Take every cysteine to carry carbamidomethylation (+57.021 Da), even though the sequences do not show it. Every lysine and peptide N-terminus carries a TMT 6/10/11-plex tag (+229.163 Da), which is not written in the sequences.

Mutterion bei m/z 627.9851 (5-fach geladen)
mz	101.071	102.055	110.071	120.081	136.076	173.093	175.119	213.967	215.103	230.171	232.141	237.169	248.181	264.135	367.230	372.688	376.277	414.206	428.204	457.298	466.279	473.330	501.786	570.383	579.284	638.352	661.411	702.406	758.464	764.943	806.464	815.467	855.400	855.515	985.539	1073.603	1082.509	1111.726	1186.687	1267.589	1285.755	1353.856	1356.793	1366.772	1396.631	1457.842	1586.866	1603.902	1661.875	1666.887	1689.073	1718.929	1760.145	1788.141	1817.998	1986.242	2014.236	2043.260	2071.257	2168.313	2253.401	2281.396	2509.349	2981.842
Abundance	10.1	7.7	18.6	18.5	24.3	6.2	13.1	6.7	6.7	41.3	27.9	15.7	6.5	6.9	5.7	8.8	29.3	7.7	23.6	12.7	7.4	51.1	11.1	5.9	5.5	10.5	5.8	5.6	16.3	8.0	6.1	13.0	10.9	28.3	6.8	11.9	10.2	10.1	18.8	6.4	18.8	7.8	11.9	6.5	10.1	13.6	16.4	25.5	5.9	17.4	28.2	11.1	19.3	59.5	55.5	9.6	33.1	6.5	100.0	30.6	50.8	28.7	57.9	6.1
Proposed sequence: NIIQKFEKVPEGPIPPSTPK, almost certain, 99%
Modified residues: only the fixed ones; Chemical formula: C135[13C]16H247N29[15N]4O37; Mass error: +0.4 ppm; Share of listed intensity explained: 52%; Cleavages seen: 12 of 19; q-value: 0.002; Taxon: Homo sapiens
Fragment annotation:
101.071	Q immonium
102.055	E immonium
120.081	F immonium
230.171	tag ion
237.169	y2++
376.277	y1
457.298	b2
473.330	y2
570.383	b3
661.411	y4
758.464	y5
855.515	y6
1689.073	b8
1760.145	a9
1788.141	b9
1986.242	a11
2014.236	b11
2043.260	a12
2071.257	b12
2168.313	b13
2253.401	a14
2281.396	b14

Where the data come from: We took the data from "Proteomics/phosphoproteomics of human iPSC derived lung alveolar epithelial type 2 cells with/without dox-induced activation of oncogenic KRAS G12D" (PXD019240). The sample was obtained from Homo sapiens. Experimental condition: strain: iPSC line with NKX2-1 GFP and SFTPC tdTomato reporters; material: iPSC-derived alveolar epithelial type 2 cells; genotype: doxycycline-inducible KRAS G12D in AAVS1; extract: whole proteome; tmt mix: doxycycline vs vehicle. Protease for the digest: trypsin. The data come from Q Exactive HF-X. The peak lists were processed by MaxQuant, which moves fragments of known charge to their 1+ m/z.